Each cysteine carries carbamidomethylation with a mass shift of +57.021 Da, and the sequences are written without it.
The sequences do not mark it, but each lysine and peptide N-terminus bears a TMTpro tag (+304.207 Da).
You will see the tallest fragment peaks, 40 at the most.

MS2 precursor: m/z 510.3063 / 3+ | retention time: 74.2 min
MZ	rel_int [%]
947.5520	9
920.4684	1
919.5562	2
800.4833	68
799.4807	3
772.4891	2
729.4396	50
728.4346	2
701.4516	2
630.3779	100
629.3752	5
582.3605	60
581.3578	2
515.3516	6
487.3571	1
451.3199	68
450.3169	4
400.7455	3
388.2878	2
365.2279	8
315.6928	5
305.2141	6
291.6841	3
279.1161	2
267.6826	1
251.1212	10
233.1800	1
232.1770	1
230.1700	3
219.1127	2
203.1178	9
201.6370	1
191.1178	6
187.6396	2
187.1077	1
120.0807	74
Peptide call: PLDVAFMK
Certainty: near certain, 99%
Other candidates: none
Mods: only the fixed ones
Cleavages seen: 6 of 7
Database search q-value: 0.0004
Protein: Septin-2 (Septin2, P42208)
Position in protein: 162-169
Measured neutral mass: 1527.897 Da
Order taken from the database: P1-L2
Explained peaks: 630.3779 is b3 | 120.0807 is imm. F | 800.4833 is b5 | 451.3199 is y1 | 582.3605 is y2 | 729.4396 is b4 | 251.1212 is int(FM-28) | 947.5520 is b6 | 191.1178 is int(AF-28) | 515.3516 is b2 | 305.2141 is intact tag | 291.6841 is y2^2+ | 772.4891 is a5 | 701.4516 is a4 | 219.1127 is int(AF) | 279.1161 is int(FM) | 919.5562 is a6 | 487.3571 is a2

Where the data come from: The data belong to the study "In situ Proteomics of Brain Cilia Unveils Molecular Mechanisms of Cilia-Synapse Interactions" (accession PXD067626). The material is from Mus musculus. Sample details: extract: streptavidin-enriched biotinylated proteins; fraction: fraction 9. Proteolytic enzyme: trypsin. Fragmentation mode: HCD.